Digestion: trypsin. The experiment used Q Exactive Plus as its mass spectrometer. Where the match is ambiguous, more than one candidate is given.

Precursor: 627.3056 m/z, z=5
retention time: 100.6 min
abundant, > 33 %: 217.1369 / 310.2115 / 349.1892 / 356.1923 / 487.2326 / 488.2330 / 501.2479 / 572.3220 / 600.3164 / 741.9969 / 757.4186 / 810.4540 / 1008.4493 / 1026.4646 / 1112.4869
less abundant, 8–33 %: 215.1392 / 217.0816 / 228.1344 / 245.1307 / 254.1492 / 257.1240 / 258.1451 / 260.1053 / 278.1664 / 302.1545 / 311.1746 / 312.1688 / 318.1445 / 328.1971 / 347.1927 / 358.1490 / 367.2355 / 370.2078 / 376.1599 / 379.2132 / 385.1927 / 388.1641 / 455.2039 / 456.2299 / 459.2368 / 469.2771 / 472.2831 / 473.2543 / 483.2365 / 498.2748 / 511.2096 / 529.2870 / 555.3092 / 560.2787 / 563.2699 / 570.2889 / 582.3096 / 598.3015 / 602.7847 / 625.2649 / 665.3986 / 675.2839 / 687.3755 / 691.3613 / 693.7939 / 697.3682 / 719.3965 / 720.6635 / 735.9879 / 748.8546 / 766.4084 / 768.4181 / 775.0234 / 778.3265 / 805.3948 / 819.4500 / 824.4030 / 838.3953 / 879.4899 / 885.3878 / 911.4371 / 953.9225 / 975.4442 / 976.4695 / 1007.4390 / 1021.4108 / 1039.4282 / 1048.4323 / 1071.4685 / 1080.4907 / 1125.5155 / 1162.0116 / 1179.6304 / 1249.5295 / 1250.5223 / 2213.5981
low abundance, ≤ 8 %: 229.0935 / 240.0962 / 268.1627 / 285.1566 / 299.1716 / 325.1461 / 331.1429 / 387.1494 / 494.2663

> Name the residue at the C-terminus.
K = lysine.

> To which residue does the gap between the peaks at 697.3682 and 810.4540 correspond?
Here the gap is 113.0858, a match for leucine or isoleucine (L/I) with its residue mass of 113.0841.

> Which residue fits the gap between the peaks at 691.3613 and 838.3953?
That is a gap of 147.0340, so it matches methionine (M) with oxidation (residue mass 147.0354).

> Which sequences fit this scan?
IMGAAGVPLVPGYHGHEQDIDHM(+15.99)KSEAEK (99%)

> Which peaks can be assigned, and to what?
| m/z | ion |
|---|---|
| 347.19 | y(3) +AEK |
| 563.27 | y(5) +SE |
| 691.36 | y(6) +K |
| 838.40 | y(7) +M(+15.99) |
| 975.44 | y(8) +H |
| 488.23 | y(8)++ |
| 885.39 | y(15)++ |
| 953.92 | y(16)++ +H |
| 1112.49 | y(19)++ +PGY |
| 742.00 | y(19)+++ |
| 1162.01 | y(20)++ +V |
| 775.02 | y(20)+++ |
| 245.13 | b(2) +IM |
| 302.15 | b(3) +G |
| 501.25 | b(6) +AAG |
| 600.32 | b(7) +V |
| 697.37 | b(8) +P |
| 810.45 | b(9) +L |
| 258.15 | y(2)-H2O |
| 456.23 | y(8)-CH4SO++ |
| 1026.46 | y(17)-H2O++ |
| 1080.49 | y(19)-CH4SO++ |
| 483.24 | b(6)-H2O |
| 582.31 | b(7)-H2O |
| 217.14 | a(2) |
| 473.25 | a(6) |
| 572.32 | a(7) |
| 228.13 | AGV internal |
| 254.15 | GVP internal |
| 257.12 | GAAG internal |
| 260.11 | MGA internal |
| 299.17 | AAGV internal |
| 310.21 | VPL internal |
| 318.14 | PGY internal |
| 331.14 | MGAA internal |
| 358.15 | GYH internal |
| 367.24 | GVPL internal |
| 455.20 | PGYH internal |

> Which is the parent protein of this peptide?
Methylcrotonoyl-CoA carboxylase subunit alpha, mitochondrial (MCCA, Q42523), residues 158 to 186; number of other genes with the same peptide: 2.

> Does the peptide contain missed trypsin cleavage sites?
1, on the C-terminal side of K24.